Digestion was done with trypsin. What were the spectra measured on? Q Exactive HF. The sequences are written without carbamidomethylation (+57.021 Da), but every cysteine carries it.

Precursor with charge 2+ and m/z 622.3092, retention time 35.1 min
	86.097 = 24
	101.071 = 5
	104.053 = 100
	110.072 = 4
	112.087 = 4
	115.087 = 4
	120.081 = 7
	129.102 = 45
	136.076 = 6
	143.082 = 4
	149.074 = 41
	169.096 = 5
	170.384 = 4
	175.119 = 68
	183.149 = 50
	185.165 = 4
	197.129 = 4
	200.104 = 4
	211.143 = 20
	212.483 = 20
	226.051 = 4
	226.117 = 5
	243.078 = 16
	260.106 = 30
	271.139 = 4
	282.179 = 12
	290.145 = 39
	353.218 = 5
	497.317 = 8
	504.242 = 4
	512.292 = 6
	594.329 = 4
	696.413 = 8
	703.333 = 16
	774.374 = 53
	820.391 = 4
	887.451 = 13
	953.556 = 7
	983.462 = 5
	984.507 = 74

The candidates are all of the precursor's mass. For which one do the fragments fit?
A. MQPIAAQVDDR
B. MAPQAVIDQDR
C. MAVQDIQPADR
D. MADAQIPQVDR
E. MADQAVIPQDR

A, that is, MQPIAAQVDDR. Matched fragment ions of the b and y series: 8 for A, 2 for B, 2 for C, 2 for D and 2 for E.

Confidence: 99%
Matched peaks:
| m/z | ion |
|---|---|
| 86.097 | imm L/I |
| 101.071 | imm Q |
| 104.053 | imm M |
| 112.087 | imm R-NH3 |
| 115.087 | int. AA-CO |
| 143.082 | int. AA |
| 175.119 | y1 |
| 183.149 | int. PI-CO |
| 200.104 | int. AQ |
| 211.143 | int. PI |
| 226.117 | int. QP |
| 243.078 | b2-NH3 |
| 260.106 | b2 |
| 271.139 | int. AAQ |
| 282.179 | int. PIA |
| 290.145 | y2 |
| 353.218 | int. PIAA |
| 504.242 | y4 |
| 703.333 | y6 |
| 774.374 | y7 |
| 887.451 | y8 |
| 984.507 | y9 |